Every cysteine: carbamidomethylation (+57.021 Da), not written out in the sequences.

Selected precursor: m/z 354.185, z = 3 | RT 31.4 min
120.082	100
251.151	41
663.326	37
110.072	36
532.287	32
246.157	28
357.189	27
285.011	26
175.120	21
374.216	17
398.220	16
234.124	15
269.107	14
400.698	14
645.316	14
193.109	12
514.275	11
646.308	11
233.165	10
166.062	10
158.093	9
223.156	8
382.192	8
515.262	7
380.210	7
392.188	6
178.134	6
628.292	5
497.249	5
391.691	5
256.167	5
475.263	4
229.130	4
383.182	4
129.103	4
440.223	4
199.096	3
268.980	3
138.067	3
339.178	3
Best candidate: FLHMGTQAR, 99%
Modified residues: none; Molecular formula: C46H73N15O12S; Calculated mass: 1059.5284 Da; Source protein: Small ribosomal subunit protein mS29 (DAP3, P51398); Neutral mass: 1059.533 Da; Order not shown by the fragments: F1-L2
Matched peaks:
175.120 y1
246.157 y2
374.216 y3
475.263 y4
532.287 y5
663.326 y6
400.698 y7++
398.220 b3
158.093 y1-NH3
229.130 y2-NH3
357.189 y3-NH3
514.275 y5-H2O
515.262 y5-NH3
645.316 y6-H2O
391.691 y7-H2O++
392.188 y7-NH3++
380.210 b3-H2O
233.165 a2
223.156 int. LH-CO
251.151 int. LH
269.107 int. HM
382.192 int. LHM
110.072 Imm-H
120.082 Imm-F

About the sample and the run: Organism of origin: Homo sapiens. Protease for the digest: trypsin. MS/MS fragmentation: HCD.